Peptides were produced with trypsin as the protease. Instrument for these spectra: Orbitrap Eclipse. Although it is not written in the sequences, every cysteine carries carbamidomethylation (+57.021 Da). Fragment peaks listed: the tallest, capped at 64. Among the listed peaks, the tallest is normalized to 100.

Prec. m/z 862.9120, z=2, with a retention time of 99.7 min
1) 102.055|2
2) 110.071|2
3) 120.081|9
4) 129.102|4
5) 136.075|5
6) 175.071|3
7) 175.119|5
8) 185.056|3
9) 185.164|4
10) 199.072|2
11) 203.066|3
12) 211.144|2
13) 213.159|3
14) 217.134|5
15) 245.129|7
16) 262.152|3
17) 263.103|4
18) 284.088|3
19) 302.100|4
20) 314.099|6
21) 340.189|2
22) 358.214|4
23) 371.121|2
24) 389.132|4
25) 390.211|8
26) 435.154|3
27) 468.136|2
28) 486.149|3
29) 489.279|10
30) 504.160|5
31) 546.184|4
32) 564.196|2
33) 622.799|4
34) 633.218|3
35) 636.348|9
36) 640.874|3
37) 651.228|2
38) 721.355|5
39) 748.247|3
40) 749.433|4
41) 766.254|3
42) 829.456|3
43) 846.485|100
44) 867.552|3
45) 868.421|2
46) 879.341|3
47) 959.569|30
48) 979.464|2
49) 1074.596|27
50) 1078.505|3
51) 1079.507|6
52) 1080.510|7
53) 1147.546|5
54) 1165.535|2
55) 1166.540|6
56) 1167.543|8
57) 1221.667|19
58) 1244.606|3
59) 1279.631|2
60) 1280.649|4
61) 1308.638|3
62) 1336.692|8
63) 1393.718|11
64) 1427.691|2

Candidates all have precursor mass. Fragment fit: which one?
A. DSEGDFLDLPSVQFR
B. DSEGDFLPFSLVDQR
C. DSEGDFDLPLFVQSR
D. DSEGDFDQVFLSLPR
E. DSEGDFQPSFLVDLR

The answer is C. The counts of b and y ions that match are 12 for A, 9 for B, 18 for C, 11 for D and 9 for E.

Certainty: high
Ions assigned:
| m/z | ion |
|---|---|
| 175.119 | y1 |
| 262.152 | y2 |
| 390.211 | y3 |
| 489.279 | y4 |
| 636.348 | y5 |
| 749.433 | y6 |
| 846.485 | y7 |
| 959.569 | y8 |
| 1074.596 | y9 |
| 1221.667 | y10 |
| 1336.692 | y11 |
| 1393.718 | y12 |
| 203.066 | b2 |
| 389.132 | b4 |
| 504.160 | b5 |
| 651.228 | b6 |
| 766.254 | b7 |
| 879.341 | b8 |
| 245.129 | y2-NH3 |
| 829.456 | y7-NH3 |
| 185.056 | b2-H2O |
| 314.099 | b3-H2O |
| 371.121 | b4-H2O |
| 486.149 | b5-H2O |
| 633.218 | b6-H2O |
| 748.247 | b7-H2O |
| 175.071 | a2 |
| 211.144 | int. LP |
| 263.103 | int. DF |
| 284.088 | int. EGD-H2O |
| 302.100 | int. EGD |
| 358.214 | int. PLF |
| 435.154 | int. GDFD |
| 102.055 | E immonium |
| 120.081 | F immonium |